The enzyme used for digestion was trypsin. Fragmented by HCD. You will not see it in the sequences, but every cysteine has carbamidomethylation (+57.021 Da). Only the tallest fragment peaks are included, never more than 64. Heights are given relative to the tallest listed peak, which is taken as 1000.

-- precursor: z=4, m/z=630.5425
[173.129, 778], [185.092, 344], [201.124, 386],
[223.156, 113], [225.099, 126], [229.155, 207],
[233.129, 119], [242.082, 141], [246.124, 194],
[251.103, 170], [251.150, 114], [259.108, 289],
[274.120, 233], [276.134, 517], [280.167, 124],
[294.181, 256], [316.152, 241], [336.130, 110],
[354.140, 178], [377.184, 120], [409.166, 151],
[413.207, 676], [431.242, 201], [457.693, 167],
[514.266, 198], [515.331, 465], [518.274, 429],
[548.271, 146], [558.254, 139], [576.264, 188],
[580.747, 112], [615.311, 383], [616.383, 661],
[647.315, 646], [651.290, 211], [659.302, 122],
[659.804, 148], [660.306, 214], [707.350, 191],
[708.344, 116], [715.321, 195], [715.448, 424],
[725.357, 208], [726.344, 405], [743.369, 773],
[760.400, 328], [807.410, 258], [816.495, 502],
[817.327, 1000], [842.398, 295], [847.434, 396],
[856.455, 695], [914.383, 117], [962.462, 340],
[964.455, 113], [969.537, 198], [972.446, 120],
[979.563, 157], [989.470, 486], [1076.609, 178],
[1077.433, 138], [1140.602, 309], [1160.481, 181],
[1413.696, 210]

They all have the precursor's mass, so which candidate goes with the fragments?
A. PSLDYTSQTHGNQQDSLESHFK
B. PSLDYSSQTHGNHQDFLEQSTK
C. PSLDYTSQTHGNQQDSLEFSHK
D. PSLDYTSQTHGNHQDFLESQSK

It's A: PSLDYTSQTHGNQQDSLESHFK. Ion types: b and y; matched: 13 for A, 5 for B, 11 for C and 5 for D.

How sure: 99%
Peak assignments:
185.092: b2
280.167: b3-H2O
294.181: y2
316.152: internal SLD
336.130: internal ESH-H2O
354.140: internal ESH
413.207: b4
431.242: y3
518.274: y4
548.271: a5
558.254: b5-H2O
576.264: b5
647.315: y5
651.290: b12++
659.302: b6-H2O
715.321: b13++
743.369: y6-NH3
760.400: y6
847.434: y7
962.462: y8
972.446: y17++